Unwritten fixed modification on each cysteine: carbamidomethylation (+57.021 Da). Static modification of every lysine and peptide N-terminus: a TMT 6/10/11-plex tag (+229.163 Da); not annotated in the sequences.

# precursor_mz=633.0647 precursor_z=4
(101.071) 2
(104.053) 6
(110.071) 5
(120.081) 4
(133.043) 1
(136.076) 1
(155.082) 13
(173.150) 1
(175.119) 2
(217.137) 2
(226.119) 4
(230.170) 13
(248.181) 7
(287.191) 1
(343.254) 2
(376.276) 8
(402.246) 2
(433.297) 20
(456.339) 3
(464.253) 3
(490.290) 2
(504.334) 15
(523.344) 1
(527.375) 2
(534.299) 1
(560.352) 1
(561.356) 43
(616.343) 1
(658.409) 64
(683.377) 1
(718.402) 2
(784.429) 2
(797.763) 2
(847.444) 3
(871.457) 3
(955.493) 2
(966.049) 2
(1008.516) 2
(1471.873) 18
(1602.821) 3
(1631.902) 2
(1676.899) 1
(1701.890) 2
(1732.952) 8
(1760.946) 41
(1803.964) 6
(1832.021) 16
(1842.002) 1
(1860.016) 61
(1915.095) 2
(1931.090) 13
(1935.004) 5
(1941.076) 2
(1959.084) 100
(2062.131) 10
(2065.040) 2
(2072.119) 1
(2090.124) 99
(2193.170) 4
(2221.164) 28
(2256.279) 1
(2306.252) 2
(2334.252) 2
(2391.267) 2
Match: M[Oxidation]ILDELQICCHSTCFK
Probability: 90%
Alternative assignments: nothing close
Modifications: oxidation on M1 | Precursor mass error: -0.2 ppm | Explained intensity: 8% | Cleavages seen: 9 of 15 | Protein match: Sciellin (SCEL, O95171)
Peaks accounted for: Imm-Q (101.071); Imm-M (104.053); Imm-H (110.071); Imm-F (120.081); Imm-C(cam) (133.043); tag ion (230.170); y1 (376.276); b2 (490.290); y2 (523.344); y3 (683.377); b4 (718.402); y4 (784.429); b5 (847.444); y5 (871.457); y6 (1008.516)

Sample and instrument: The sample was obtained from Homo sapiens. Sample details: material: esophageal biopsy; multiplexed: Barrett's esophagus, paired adjacent normal and non-Barrett's control biopsies. The digest was prepared with trypsin. For these measurements the instrument was Q Exactive HF-X. Charge deconvolution was applied to those fragments whose charge was readable.